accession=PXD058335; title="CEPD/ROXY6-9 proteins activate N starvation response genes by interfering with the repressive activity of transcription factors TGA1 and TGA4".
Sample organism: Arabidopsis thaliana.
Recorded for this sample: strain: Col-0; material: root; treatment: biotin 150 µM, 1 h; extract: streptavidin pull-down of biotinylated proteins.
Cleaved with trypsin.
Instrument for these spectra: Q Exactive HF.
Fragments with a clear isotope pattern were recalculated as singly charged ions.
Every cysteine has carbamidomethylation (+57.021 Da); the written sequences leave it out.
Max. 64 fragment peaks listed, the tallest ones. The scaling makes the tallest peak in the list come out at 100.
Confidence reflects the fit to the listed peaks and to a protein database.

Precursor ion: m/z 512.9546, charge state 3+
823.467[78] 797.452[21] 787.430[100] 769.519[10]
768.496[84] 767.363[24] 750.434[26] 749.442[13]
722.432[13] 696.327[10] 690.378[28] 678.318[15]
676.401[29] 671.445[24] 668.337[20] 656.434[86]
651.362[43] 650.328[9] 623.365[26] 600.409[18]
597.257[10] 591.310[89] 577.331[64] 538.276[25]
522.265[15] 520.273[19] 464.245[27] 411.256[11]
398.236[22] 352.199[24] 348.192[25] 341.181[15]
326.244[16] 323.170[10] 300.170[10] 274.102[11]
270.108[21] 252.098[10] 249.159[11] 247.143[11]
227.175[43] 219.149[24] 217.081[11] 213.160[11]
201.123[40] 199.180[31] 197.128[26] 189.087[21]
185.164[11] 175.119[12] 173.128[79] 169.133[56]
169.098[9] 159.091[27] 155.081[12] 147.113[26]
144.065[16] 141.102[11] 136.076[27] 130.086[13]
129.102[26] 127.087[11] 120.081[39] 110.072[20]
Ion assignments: 110.072 is imm. H, 129.102 is y1-H2O, 130.086 is y1-NH3, 147.113 is y1, 159.091 is imm. W, 197.128 is b2-H2O, 352.199 is b3, 520.273 is y5, 538.276 is b4, 591.310 is y6, 623.365 is a5, 651.362 is b5, 690.378 is y7, 722.432 is a6, 750.434 is b6, 787.430 is y8
Possible peptides:
#1 TLHWLVPVAGNTTK (0.99)
Elemental formula: C71H113N19O19; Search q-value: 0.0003; Neutral mass: 1535.842 Da; Order not shown by the fragments: T1-H3, G10-T13